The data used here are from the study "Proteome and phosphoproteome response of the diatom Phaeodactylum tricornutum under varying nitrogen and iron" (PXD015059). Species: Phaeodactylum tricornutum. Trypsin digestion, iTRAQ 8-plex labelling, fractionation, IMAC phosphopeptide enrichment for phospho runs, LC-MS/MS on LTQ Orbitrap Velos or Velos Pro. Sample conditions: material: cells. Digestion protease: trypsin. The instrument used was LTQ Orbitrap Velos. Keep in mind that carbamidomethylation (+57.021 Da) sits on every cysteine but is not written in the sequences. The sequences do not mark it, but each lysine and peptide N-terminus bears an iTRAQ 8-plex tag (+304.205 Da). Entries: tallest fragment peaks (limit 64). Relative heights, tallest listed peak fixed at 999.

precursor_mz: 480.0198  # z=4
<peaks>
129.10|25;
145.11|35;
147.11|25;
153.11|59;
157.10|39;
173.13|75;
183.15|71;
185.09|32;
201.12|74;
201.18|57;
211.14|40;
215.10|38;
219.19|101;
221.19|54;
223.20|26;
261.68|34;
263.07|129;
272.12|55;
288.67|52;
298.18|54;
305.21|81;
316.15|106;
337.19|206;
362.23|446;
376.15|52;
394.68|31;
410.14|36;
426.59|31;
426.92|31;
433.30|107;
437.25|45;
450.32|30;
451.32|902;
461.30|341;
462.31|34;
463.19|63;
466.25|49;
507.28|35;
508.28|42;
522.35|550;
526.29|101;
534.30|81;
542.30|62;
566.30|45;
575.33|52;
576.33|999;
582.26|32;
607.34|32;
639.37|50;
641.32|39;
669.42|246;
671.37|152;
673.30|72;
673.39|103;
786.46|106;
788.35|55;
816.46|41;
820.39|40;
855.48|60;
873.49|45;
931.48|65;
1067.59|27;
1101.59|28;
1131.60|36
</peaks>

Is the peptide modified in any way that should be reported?
Yes: oxidation on M9.

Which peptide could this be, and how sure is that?
GVDPLSLDM[+15.9949]FAK
Posterior probability: 99%

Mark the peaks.
451.32 y1 +K, 522.35 y2 +A, 261.68 y2(2+), 669.42 y3 +F, 816.46 y4 +M[+15.9949], 931.48 y5 +D, 466.25 y5(2+), 1131.60 y7 +SL, 566.30 y7(2+), 671.37 y9(2+) +PL, 362.23 b1 +G, 461.30 b2 +V, 576.33 b3 +D, 786.46 b5 +PL, 873.49 b6 +S, 1101.59 b8 +LD, 534.30 y7-CH4SO(2+), 639.37 y9-CH4SO(2+), 855.48 b6-H2O, 433.30 a2, 173.13 internal-LS-CO, 183.15 internal-PL-CO, 201.12 internal-LS, 211.14 internal-PL, 215.10 internal-VD, 263.07 internal-DM[+15.9949], 298.18 internal-PLS, 316.15 internal-SLD, 376.15 internal-LDM[+15.9949], 410.14 internal-DM[+15.9949]F, 463.19 internal-SLDM[+15.9949], 526.29 internal-PLSLD, 305.21 whole tag

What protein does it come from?
Uncharacterized protein (PTTT1_LOCUS22563, A0A8J9X3V6), residues 128 to 139.

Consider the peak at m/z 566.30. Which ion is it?
At m/z 566.30 the ion is y7(2+), which denotes the last 7 residues (SLDMFAK), charge 2+.

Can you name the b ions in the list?
b1, b2, b3, b5, b6 and b8.

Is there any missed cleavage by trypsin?
The peptide contains none.